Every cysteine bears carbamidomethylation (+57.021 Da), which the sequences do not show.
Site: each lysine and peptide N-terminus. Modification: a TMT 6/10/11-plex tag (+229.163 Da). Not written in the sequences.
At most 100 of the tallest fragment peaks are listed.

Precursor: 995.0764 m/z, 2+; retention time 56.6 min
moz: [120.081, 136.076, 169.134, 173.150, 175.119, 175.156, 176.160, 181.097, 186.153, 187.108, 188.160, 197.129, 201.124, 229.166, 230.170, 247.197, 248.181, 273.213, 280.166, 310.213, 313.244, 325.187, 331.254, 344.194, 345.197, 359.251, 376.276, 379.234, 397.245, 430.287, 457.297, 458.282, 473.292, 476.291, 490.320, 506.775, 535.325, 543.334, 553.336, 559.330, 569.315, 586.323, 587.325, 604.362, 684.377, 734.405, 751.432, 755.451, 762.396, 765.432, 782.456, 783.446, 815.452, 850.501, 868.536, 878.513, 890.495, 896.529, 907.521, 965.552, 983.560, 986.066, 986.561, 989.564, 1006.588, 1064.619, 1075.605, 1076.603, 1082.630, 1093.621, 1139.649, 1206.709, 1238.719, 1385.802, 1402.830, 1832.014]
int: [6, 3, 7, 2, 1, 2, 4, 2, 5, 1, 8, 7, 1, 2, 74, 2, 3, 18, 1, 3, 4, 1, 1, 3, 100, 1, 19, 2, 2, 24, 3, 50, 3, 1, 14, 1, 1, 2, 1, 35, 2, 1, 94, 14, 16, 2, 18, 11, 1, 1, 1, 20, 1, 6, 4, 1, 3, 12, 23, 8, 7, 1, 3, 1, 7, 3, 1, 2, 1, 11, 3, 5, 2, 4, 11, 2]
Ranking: {"DLEPVLSVGVFNNK": 0.99}
Elemental formula: C85[13C]8H151N19[15N]2O26; Calculated monoisotopic mass: 1988.1348 Da; Cleavages seen: 13 of 13; Protein's organism: Mus musculus; Measured neutral mass: 1988.138 Da
Peak annotations: y1 +K (376.276); y2 +N (490.320); y3 +N (604.362); y4 +F (751.432); y5 +V (850.501); y6 +G (907.521); y7 +V (1006.588); y8 +S (1093.621); y9 +L (1206.709); y11 +PV (1402.830); b1 +D (345.197); b2 +L (458.282); b3 +E (587.325); b4 +P (684.377); b5 +V (783.446); b6 +L (896.529); b7 +S (983.560); b8 +V (1082.630); b9 +G (1139.649); b10 +V (1238.719); y1-NH3 (359.251); y2-NH3 (473.292); y4-NH3 (734.405); y6-NH3 (890.495); y7-NH3 (989.564); y8-H2O (1075.605); y8-NH3 (1076.603); b3-H2O (569.315); b5-H2O (765.432); b6-H2O (878.513); b7-H2O (965.552); b8-H2O (1064.619); a2 (430.287); a3 (559.330); a5 (755.451); a6 (868.536); prec-H2O^2+ (986.066); prec-NH3^2+ (986.561); internal-PV-CO (169.134); internal-SV (187.108); internal-PV (197.129); internal-LS (201.124); internal-PVL (310.213); internal-PVLS (397.245); internal-PVLSVG (553.336); imm F (120.081); whole tag (230.170)

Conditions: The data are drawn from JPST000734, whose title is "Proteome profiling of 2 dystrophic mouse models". Sample: Mus musculus. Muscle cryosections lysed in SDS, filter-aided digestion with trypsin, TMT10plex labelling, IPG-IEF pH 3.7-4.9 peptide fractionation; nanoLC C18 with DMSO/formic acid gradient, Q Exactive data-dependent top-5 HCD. Experimental condition: strain: C57BL/6 background; material: tibialis anterior muscle; health: mixed: healthy and Duchenne muscular dystrophy models; multiplexed genotypes: wild type, mdx, mdx52 (3 mice each); fraction: IEF fraction 37. Digest: trypsin. MS/MS on Q Exactive, fragmentation by HCD.